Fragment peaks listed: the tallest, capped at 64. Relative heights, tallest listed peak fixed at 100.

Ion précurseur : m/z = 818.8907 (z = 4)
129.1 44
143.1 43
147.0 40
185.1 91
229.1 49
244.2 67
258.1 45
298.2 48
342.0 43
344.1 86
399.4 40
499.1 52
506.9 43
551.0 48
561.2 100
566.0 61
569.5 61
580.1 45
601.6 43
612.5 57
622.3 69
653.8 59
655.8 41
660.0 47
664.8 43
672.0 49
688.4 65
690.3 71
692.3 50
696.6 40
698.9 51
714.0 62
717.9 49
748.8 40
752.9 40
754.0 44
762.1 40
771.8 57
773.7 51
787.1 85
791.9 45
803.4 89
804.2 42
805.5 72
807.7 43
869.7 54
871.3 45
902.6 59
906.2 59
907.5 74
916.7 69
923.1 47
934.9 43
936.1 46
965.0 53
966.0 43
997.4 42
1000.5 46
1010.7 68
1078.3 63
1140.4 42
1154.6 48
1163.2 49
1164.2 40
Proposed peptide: ALLLHDENREDS(ph)PDKDVPMDVLESAQQK
Reliability: high, 99%
Mods: phosphorylation on S12; Elemental formula: C134H219N38O53PS; Theoretical neutral mass: 3271.5068 Da; Matched intensity: 21%; Measured neutral mass: 3271.534 Da; Order not fixed by the main ion series: A1-L2, L4-D11, S12-K15, V17-D20, S24-Q27
Labelled peaks: y1 147.0, b2 185.1, b3 298.2, y5 561.2, b11 2+ 653.8, y6 690.3, y7 803.4, y7 M+1 804.2, y8 902.6, b15 2+ 907.5, b16 2+ 965.0

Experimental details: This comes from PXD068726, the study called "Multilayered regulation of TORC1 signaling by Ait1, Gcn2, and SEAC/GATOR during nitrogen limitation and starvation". Sample from Saccharomyces cerevisiae. Digestion enzyme: trypsin. Instrument: Orbitrap Fusion Lumos. The fragment scans are low resolution (about ±0.5 m/z).